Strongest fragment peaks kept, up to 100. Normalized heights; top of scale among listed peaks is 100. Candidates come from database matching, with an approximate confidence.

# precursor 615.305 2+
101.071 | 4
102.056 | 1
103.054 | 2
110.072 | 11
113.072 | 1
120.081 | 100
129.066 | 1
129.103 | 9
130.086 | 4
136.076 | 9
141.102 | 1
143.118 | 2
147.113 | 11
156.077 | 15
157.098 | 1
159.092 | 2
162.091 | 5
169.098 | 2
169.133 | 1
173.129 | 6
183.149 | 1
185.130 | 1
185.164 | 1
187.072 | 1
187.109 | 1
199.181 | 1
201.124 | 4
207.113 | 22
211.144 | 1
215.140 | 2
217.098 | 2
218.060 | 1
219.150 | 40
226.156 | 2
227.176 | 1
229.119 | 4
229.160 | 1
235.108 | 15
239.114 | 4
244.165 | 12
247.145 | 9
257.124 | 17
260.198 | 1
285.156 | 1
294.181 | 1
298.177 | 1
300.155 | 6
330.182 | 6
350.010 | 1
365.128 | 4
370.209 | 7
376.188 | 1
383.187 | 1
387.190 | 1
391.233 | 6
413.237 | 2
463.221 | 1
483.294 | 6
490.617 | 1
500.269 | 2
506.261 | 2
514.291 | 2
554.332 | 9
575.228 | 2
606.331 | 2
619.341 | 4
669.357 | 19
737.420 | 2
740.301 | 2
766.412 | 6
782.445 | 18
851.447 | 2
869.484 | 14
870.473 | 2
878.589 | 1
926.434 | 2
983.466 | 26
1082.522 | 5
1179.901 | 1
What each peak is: 120.081 [immonium F], 219.150 [a2], 983.466 [y8], 244.165 [y2], 147.113 [y1], 129.103 [y1-H2O], 247.145 [b2], 391.233 [y3], 766.412 [y6], 1082.522 [y9], 130.086 [y1-NH3], 201.124 [int(ID-CO)], 619.341 [y5], 229.119 [int(ID)], 365.128 [int(GC(+57.02)F)], 506.261 [y4], 226.156 [y2-H2O], 926.434 [y7], 218.060 [int(GC(+57.02))], 157.098 [int(VG)], 376.188 [int(FID)]
Possible identities:
#1 FVGC(+57.02)FIDFPK (99%)
Molecular formula: C60H84N12O14S | Calculated mass: 1228.5951 Da | Cleavages seen: 9 of 9 | Organism: Homo sapiens | Measured neutral mass: 1228.595 Da | Order taken from the database: none

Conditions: Organism(s): Homo sapiens. The sample: method: Q Exactive, LC-MS/MS. The experiment used HCD for fragmentation.